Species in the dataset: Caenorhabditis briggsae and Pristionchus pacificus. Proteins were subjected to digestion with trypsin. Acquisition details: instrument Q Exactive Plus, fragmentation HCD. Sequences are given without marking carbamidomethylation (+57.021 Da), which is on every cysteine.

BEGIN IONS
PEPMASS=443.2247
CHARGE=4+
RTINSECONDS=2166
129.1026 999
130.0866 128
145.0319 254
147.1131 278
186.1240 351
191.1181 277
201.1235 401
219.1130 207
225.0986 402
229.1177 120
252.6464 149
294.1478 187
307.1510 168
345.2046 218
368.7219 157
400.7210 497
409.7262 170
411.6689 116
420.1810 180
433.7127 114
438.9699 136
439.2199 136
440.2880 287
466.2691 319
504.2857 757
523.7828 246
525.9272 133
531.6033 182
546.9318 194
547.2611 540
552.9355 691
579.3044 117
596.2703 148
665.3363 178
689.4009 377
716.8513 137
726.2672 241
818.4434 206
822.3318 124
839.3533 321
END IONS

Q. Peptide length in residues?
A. It contains 15 residues.

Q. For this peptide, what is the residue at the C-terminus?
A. Lysine, i.e. K.

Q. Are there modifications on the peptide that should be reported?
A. Yes, record oxidation on M14.

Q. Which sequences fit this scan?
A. LSHEEQDLEGKPLM[Oxidation]K (confidence 0.99)

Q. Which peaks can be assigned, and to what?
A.
129.10: y1-H2O
504.29: y4
552.94: y14³⁺
400.72: y7-H2O²⁺
225.10: int. SH
201.12: b2
689.40: y6
186.12: int. GK
839.35: b7
466.27: y8²⁺
440.29: y4-CH4SO
147.11: y1
523.78: y9²⁺
345.20: y6²⁺
818.44: y7
294.15: y2
420.18: b7²⁺
409.73: y7²⁺
252.65: y4²⁺
596.27: b5
716.85: y12²⁺
438.97: precursor-NH3⁴⁺
439.22: precursor-NH3⁴⁺ isotope
130.09: y1-NH3
822.33: b7-NH3
229.12: int. DL
411.67: b7-NH3²⁺

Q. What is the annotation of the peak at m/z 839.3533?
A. m/z: 839.3533 | Ion: b7 | Description: the first 7 residues (LSHEEQD), charge 1+